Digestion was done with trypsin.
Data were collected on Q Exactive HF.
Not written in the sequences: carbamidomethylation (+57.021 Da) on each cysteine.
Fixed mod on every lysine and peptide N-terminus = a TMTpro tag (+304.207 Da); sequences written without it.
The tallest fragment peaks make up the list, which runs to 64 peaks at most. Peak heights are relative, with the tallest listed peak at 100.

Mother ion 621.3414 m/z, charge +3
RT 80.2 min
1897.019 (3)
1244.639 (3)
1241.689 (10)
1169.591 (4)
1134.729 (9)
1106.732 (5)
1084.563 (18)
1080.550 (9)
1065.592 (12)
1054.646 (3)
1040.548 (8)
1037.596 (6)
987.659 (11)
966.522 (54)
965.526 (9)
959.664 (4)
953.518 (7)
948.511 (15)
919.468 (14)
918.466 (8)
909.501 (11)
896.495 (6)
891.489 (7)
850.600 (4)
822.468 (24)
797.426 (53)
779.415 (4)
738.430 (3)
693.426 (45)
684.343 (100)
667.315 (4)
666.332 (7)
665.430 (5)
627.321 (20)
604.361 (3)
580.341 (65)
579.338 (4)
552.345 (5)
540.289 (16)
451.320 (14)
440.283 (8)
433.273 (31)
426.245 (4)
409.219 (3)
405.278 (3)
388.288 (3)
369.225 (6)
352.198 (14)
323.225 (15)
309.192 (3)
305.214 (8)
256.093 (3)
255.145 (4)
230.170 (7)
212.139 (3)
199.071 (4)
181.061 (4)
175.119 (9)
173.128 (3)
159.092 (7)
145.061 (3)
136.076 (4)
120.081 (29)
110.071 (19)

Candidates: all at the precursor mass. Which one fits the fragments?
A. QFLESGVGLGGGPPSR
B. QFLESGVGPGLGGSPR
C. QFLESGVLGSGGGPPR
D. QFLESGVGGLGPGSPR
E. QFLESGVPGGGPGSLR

Best fit: C
Match counts for b and y ions: 14 for A, 13 for B, 18 for C, 13 for D and 13 for E.

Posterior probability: 0.99
Fragment assignments:
- 120.081: imm F
- 145.061: internal-SG
- 175.119: y1
- 255.145: y2-17
- 305.214: intact tag
- 352.198: y3-17
- 369.225: y3
- 405.278: a1
- 409.219: y4-17
- 426.245: y4
- 433.273: b1
- 540.289: y6
- 552.345: a2
- 580.341: b2
- 627.321: y7
- 665.430: a3
- 666.332: y8-18
- 667.315: y8-17
- 684.343: y8
- 693.426: b3
- 779.415: y9-18
- 797.426: y9
- 822.468: b4
- 891.489: b5-18
- 896.495: y10
- 909.501: b5
- 948.511: b6-18
- 953.518: y11
- 966.522: b6
- 1037.596: a7
- 1040.548: y12
- 1065.592: b7
- 1169.591: y13